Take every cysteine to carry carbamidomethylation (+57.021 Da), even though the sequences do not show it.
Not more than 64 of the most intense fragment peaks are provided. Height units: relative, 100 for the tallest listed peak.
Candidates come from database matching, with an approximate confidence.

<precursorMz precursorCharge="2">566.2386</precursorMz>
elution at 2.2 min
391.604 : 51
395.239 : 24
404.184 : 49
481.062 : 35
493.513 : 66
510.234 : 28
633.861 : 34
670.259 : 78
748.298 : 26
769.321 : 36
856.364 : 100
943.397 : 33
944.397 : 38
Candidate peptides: {"TSSSVCDGYR": "99%"}
PTMs: only the fixed ones
Molecular formula: C44H70N14O19S
Calculated mass: 1130.4662 Da
Mass error: -3.2 ppm
Peak assignments: 856.364 y7; 670.259 y5; 944.397 y8+i; 769.321 y6; 943.397 y8; 510.234 y4

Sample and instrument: The protease used was trypsin. The instrument was timsTOF Pro.